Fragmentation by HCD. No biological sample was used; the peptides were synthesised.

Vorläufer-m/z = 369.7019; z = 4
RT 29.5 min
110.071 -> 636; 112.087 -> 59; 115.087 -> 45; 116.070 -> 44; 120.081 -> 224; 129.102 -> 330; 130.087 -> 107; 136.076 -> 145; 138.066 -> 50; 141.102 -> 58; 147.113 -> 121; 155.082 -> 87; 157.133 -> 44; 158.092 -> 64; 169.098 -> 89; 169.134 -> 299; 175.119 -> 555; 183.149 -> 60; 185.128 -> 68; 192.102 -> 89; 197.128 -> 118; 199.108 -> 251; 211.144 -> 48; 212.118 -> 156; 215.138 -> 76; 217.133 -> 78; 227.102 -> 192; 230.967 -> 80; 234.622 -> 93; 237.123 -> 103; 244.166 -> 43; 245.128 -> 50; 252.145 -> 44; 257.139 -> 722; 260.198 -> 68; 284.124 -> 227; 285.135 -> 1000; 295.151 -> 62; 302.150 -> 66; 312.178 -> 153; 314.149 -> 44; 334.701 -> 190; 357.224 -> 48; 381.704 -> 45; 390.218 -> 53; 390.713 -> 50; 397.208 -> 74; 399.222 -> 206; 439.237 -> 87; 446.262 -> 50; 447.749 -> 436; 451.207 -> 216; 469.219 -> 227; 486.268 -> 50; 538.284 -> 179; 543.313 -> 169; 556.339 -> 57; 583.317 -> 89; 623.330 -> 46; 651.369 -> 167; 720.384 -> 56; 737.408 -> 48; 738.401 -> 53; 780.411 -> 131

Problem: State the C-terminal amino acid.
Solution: R (arginine).

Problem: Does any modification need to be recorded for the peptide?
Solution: None to report.

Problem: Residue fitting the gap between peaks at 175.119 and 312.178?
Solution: gap=137.059; residue=histidine (H); residue mass=137.059

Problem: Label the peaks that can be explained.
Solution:
* 175.119 = y1
* 312.178 = y2
* 334.701 = y5++
* 399.222 = y6++
* 447.749 = y7++
* 285.135 = b2
* 469.219 = b4
* 158.092 = y1-NH3
* 295.151 = y2-NH3
* 538.284 = y4-NH3
* 651.369 = y5-NH3
* 780.411 = y6-NH3
* 390.218 = y6-H2O++
* 390.713 = y6-NH3++
* 439.237 = y7-NH3++
* 451.207 = b4-H2O
* 257.139 = a2
* 738.401 = precursor++
* 183.149 = LP-CO internal
* 199.108 = PE-CO internal
* 211.144 = LP internal
* 217.133 = FP-CO internal
* 227.102 = PE internal
* 245.128 = FP internal
* 357.224 = LSR internal
* 486.268 = ELSR internal
* 583.317 = PELSR internal
* 720.384 = PELSRH internal
* 110.071 = H immonium
* 112.087 = R-NH3 immonium
* 120.081 = F immonium

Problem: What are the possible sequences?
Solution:
#1 HFPSLPELSRHR | high, 99%

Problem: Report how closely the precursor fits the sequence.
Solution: The expected m/z is 369.7021, making the error -0.6 ppm.

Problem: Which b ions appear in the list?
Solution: b2 and b4.

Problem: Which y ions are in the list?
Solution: y1, y2, y5, y6 and y7.